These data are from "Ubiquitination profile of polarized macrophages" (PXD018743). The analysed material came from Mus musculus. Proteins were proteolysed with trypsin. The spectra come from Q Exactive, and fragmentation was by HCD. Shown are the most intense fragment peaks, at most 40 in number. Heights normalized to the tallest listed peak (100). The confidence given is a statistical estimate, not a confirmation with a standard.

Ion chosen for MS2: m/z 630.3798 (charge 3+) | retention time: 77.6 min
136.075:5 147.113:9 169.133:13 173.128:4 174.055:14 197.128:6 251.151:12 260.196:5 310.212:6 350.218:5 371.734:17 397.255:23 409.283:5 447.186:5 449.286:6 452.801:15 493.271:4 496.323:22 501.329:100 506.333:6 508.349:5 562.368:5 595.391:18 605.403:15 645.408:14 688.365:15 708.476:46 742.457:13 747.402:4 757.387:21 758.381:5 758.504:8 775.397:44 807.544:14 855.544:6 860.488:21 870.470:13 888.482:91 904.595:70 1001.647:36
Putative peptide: KLDLW[Dioxidation]SLPPVLVVHLK [very likely, 85%]
Modified residues: dioxidation on W5
Theoretical neutral mass: 1888.1186 Da
Mass error: -0.5 ppm
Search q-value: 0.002
Protein: Ubiquitin carboxyl-terminal hydrolase 15 (Usp15, Q8R5H1)
Species: Mus musculus
Order not fixed by the main ion series: K1-W5
Peak assignments:
136.075 5 ?
147.113 9 y1
169.133 13 internal PV-CO
173.128 4 ?
174.055 14 ?
197.128 6 internal PV
251.151 12 internal HL
260.196 5 y2
310.212 6 internal PVL
350.218 5 internal VHL
371.734 17 ?
397.255 23 y3
409.283 5 internal PVLV
447.186 5 internal DLW[Dioxidation]
449.286 6 internal LVVH
452.801 15 y8^2
493.271 4 b8^2
496.323 22 y4
501.329 100 y9^2
506.333 6 internal PPVLV
508.349 5 internal PVLVV
562.368 5 ?
595.391 18 y5
605.403 15 internal PPVLVV
645.408 14 internal PVLVVH
688.365 15 b5
708.476 46 y6
742.457 13 ?
747.402 4 a6
757.387 21 b6-H2O
758.381 5 ?
758.504 8 ?
775.397 44 b6
807.544 14 y7
855.544 6 ?
860.488 21 a7
870.470 13 b7-H2O
888.482 91 b7
904.595 70 y8
1001.647 36 y9